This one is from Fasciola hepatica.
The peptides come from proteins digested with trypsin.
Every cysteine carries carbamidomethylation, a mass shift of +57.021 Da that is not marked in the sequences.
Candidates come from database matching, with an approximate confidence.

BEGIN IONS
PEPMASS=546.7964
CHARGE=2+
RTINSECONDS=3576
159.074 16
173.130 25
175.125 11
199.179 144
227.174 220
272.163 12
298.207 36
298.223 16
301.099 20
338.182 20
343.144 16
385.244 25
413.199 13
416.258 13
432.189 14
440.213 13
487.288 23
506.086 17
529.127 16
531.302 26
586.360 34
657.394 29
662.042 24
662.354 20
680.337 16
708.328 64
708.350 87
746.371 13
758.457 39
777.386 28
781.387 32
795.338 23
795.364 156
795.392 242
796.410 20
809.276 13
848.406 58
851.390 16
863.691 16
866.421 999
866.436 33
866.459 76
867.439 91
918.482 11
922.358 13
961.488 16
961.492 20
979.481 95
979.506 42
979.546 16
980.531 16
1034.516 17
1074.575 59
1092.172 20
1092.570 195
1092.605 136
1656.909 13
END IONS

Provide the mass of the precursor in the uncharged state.
Subtract 1.00728 from the m/z and multiply the result by 2: 1091.578 Da.

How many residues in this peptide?
Number of residues: 9.

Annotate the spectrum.
338.182 (y2 +YR); 708.350 (y5 +CPL); 795.392 (y6 +S); 866.421 (y7 +A); 979.506 (y8 +L); 227.174 (b2 +LL); 385.244 (b4 +AS); 918.482 (b8); 531.302 (y4-NH3); 848.406 (y7-H2O); 961.492 (y8-H2O); 199.179 (a2); 272.163 (internal LAS); 432.189 (internal LASC)

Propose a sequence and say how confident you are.
LLASCPLYR (99%)

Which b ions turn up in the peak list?
b2, b4 and b8.

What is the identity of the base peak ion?
m/z 866.421 corresponds to y7, i.e. the last 7 residues (ASCPLYR), charge 1+.